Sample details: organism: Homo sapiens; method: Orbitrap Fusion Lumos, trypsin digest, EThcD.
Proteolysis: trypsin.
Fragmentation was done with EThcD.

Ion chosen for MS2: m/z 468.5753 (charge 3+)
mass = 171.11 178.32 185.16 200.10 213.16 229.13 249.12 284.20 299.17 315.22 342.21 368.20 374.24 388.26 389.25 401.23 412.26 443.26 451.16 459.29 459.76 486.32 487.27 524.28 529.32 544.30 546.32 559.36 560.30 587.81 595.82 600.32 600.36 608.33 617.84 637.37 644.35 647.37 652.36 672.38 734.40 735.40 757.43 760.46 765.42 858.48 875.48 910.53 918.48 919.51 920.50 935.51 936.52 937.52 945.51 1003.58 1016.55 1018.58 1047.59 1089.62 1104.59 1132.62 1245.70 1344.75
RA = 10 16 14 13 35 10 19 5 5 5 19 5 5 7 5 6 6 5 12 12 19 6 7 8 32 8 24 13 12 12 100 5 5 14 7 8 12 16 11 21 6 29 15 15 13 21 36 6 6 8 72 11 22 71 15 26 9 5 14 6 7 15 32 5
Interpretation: GMQFTLHGSIQGK (confidence 60%) or other (confidence 40%)
Neutral mass: 1402.704 Da
What each peak is: y10(2+) (544.30), y11(2+) +Q (608.33), z11(2+) (600.32)
Probably mixed in: GIGALYVSR (2+), giving b2 (171.11), b4 (299.17), b5 (412.26), y4 (524.28), y5 (637.37), y7 (765.42)